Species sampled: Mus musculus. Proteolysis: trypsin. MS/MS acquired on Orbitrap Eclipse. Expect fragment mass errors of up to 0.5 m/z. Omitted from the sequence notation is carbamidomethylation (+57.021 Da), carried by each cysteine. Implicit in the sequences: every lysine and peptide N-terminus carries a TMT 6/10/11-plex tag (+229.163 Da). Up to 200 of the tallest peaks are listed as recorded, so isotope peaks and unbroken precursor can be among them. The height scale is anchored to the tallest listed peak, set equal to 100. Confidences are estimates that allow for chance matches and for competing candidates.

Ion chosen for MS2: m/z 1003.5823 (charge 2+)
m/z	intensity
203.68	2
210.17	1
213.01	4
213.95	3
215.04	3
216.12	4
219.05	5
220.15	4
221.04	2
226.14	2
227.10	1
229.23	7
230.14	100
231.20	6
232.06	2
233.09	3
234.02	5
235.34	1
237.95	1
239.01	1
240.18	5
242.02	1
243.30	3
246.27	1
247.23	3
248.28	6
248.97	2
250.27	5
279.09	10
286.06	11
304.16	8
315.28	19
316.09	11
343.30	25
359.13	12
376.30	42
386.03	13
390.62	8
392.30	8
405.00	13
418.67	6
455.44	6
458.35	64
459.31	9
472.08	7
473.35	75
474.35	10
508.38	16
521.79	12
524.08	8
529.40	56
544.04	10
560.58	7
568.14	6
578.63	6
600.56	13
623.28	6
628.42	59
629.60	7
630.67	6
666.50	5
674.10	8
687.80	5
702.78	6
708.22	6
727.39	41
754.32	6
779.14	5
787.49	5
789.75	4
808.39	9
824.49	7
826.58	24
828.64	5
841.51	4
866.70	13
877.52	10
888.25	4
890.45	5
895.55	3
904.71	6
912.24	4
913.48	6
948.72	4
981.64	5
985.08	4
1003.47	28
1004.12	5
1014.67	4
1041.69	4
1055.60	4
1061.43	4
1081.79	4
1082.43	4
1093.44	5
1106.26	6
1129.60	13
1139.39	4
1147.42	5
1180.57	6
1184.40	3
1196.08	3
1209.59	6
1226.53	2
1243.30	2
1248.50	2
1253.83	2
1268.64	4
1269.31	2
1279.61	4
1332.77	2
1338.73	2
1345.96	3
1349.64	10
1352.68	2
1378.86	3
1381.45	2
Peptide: LDAVVVSTDYGLAPK
Match confidence: almost certain
Modified residues: only the fixed ones; Chemical formula: C86[13C]8H154N18[15N]2O27; Calculated monoisotopic mass: 2005.1501 Da; Matched intensity: 45%; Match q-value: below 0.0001; Protein: Arylacetamide deacetylase (Aadac, Q99PG0); Position in protein: 135-149; Protein's organism: Mus musculus; Neutral mass: 2005.150 Da; Stretches of unproven order: Y10-G11, L12-A13
Fragment ions: y1 376.30; y2 473.35; y6 877.52; y9 1180.57; y11 1378.86; b1 343.30; b2 458.35; b3 529.40; b4 628.42; b5 727.39; b6 826.58; b7 913.48; b8 1014.67; b9 1129.60; b11 1349.64; b6-H2O 808.39; b7-H2O 895.55; a1 315.28; b2 isotope 459.31; y2 isotope 474.35; b4 isotope 629.60